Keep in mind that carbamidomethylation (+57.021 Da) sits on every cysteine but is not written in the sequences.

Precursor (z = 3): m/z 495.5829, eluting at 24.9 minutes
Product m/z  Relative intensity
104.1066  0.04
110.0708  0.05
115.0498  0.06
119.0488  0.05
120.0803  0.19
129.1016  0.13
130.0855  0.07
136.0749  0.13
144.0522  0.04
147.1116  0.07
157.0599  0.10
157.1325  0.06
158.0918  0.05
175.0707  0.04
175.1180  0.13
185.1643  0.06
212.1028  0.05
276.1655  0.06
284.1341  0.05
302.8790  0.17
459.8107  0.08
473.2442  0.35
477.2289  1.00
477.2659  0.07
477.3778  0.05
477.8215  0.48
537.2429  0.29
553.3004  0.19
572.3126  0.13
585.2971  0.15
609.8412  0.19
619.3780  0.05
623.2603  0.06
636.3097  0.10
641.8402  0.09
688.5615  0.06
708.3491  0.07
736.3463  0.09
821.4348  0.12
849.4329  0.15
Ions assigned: 473.2442 y5-CH4SO | 537.2429 y5 | 553.3004 y11-CH4SO++ | 609.8412 y12-CH4SO++ | 585.2971 y11++ | 849.4329 b8 | 572.3126 y6-CH4SO | 175.1180 y1 | 821.4348 a8 | 636.3097 y6 | 641.8402 y12++ | 736.3463 b7 | 708.3491 a7 | 477.2659 E(+21.98)VIL internal | 623.2603 b6 | 276.1655 y2 | 212.1028 y3++ | 158.0918 y1-NH3 | 175.0707 a2
Sequence: SDIGEVILVGGM(+15.99)TR, carrying a sodium ion in place of a proton (+21.982 Da) at an undetermined site (high)
Species: Mus musculus
Observed mass: 1483.727 Da

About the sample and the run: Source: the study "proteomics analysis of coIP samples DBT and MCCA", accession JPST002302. Origin (species): Mus musculus. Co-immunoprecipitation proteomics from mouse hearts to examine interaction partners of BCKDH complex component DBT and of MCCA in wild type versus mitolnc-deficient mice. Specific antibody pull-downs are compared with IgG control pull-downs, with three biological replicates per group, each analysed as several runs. Heart lysates in RIPA buffer immunoprecipitated with anti-DBT, anti-MCCA or IgG on protein G beads; tryptic peptides analysed label-free by nanoLC C18 on Q Exactive HF, positive ESI, data-dependent acquisition. The sample: genotype: wild type; treatment: anti-DBT antibody pull-down. The sample was digested using trypsin. Fragment ions were generated by HCD.